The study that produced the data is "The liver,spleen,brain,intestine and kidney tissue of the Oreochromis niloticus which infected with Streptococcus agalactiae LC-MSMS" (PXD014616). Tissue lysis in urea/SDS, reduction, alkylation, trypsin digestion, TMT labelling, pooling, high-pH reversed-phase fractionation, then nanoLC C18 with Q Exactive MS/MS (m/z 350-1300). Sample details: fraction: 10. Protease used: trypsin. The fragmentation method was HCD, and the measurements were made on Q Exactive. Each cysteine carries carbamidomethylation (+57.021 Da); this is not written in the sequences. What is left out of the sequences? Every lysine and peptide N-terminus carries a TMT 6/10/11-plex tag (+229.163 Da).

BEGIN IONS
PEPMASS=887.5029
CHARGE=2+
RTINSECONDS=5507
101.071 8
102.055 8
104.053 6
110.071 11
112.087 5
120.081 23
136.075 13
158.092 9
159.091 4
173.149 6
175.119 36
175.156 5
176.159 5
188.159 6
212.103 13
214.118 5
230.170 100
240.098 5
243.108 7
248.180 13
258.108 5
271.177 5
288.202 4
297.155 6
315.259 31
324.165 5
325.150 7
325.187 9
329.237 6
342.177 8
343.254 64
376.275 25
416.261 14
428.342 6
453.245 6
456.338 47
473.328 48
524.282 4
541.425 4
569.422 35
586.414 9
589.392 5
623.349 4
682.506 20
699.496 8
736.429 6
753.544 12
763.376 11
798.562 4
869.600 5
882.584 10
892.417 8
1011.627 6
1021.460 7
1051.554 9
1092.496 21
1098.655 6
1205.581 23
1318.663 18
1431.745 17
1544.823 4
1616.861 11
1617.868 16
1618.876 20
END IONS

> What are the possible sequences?
1) LLLLAEESMEQLR (prob. 99%)

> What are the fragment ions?
y1: 175.119
y2: 288.202
y3: 416.261
y6: 763.376
y7: 892.417
y8: 1021.460
y9: 1092.496
y10: 1205.581
y11: 1318.663
y12: 1431.745
b1: 343.254
b2: 456.338
b3: 569.422
b4: 682.506
b5: 753.544
b6: 882.584
b7: 1011.627
b8: 1098.655
y1-17: 158.092
y2-17: 271.177
a1: 315.259
a2: 428.342
a3: 541.425
EQ-18 internal: 240.098
EQ internal: 258.108
imm. Q: 101.071
imm. E: 102.055
imm. M: 104.053
imm. R-17: 112.087
intact tag: 230.170

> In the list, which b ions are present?
b1, b2, b3, b4, b5, b6, b7 and b8.

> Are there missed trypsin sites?
The peptide contains none.

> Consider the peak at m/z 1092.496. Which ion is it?
The peak at m/z 1092.496 comes from y9, that is, the last 9 residues (AEESMEQLR), charge 1+.